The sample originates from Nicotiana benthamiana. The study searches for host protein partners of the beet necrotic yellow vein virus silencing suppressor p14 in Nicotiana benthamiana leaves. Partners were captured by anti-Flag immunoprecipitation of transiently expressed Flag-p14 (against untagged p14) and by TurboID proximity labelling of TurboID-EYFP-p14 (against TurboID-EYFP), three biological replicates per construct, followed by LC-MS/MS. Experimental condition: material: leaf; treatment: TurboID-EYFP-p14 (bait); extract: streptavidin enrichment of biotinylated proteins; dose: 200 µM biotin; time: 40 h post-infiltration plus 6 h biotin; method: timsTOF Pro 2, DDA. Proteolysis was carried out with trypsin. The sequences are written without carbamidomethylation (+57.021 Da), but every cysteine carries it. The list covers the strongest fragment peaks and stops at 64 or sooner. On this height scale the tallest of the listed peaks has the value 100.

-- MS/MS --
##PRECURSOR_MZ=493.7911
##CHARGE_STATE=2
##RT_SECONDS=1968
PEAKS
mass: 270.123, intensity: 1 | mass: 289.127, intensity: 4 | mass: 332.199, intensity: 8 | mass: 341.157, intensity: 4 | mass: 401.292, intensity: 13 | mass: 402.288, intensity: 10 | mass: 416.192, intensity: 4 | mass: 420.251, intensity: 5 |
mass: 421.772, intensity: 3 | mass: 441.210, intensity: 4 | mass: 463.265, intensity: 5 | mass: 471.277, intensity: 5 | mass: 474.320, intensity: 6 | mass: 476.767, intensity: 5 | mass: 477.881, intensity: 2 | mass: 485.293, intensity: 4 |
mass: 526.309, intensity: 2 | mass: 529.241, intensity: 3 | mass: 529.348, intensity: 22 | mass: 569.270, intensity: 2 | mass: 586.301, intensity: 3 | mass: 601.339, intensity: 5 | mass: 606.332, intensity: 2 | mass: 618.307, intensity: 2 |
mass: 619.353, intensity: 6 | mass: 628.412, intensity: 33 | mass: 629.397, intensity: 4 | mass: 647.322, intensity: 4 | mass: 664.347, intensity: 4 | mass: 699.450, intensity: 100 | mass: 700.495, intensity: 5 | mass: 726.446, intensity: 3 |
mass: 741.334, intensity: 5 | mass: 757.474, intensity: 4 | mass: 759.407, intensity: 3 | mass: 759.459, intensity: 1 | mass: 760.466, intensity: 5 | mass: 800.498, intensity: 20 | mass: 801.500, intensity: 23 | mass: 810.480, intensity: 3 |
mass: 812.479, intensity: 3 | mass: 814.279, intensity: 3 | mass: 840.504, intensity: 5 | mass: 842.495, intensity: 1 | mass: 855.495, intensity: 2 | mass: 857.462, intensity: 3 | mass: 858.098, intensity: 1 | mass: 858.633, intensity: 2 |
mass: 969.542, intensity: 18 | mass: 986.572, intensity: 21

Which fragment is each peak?
| m/z | ion |
|---|---|
| 401.292 | y3 |
| 529.348 | y4 |
| 628.412 | y5 |
| 699.450 | y6 |
| 800.498 | y7 |
| 586.301 | b5 |
| 812.479 | b7 |
| 270.123 | b2-H2O |
| 341.157 | b3-H2O |
| 569.270 | b5-NH3 |

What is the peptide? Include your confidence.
{"WTAVQLLR": "very high"}

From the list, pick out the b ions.
b5 and b7.

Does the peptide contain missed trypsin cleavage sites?
Missed cleavages: none.

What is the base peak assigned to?
That peak, m/z 699.450, is y6: the last 6 residues (AVQLLR), charge 1+.